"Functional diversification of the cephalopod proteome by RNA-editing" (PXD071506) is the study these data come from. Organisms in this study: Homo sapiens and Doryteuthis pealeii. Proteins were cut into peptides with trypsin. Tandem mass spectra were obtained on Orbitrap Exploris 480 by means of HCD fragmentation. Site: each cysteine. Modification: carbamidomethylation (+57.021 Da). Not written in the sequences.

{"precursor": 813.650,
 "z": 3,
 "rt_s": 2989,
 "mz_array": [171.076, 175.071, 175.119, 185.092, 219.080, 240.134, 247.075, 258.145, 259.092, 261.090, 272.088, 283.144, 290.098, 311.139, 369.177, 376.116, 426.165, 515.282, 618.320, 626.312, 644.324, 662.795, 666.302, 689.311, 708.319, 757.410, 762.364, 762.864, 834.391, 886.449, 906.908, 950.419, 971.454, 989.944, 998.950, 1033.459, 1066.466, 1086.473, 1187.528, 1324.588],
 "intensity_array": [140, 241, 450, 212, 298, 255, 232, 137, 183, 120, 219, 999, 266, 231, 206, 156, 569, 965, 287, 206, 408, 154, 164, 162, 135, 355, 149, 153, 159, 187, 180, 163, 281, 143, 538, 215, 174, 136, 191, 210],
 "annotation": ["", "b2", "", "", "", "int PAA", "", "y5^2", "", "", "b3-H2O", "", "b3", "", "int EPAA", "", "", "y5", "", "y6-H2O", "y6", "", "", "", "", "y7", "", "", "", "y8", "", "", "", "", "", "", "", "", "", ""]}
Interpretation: SSDAS[+79.9663]VEKEES[+79.9663]DEEIEPAAEK [0.85]; else none of these [0.15]
Mods: phosphorylation on S5 and phosphorylation on S11
Elemental formula: C92H149N23O50P2
Calculated monoisotopic mass: 2437.9299 Da
Matched intensity: 32%
Bond coverage: 6 of 20
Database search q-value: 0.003
Protein: Non-muscle myosin II heavy chain (Q8SWQ7)
Residues: 1944-1964
Precursor neutral mass: 2437.928 Da
Order not shown by the fragments: A4-E13, P17-K21